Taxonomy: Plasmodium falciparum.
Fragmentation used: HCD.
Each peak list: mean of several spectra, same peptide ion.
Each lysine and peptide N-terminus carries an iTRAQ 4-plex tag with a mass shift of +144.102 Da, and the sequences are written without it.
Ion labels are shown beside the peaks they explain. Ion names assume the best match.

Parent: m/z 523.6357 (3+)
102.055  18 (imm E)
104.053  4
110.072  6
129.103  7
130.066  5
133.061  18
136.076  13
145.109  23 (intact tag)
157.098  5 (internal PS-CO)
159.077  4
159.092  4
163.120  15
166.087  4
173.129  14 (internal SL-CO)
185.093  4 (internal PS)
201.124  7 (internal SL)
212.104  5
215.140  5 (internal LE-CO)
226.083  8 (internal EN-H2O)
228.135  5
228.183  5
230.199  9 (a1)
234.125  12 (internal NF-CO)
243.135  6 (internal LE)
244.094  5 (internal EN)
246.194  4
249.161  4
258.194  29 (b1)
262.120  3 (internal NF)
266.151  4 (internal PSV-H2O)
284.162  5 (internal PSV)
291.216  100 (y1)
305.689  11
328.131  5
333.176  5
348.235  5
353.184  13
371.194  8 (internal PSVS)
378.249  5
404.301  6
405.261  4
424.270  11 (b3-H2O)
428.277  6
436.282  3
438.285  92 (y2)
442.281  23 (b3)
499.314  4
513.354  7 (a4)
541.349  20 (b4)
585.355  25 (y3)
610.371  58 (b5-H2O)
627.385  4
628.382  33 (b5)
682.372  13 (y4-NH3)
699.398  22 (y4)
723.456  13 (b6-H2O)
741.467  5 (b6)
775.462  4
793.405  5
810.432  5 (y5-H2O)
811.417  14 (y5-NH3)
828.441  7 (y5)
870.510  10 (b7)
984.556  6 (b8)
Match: LPSVSLENFFK
Reliability: confident, 99%
Formula: C69[13C]6H117N15[15N]2O19
Monoisotopic mass: 1567.8854 Da
Residues whose order the peaks leave open: P2-S3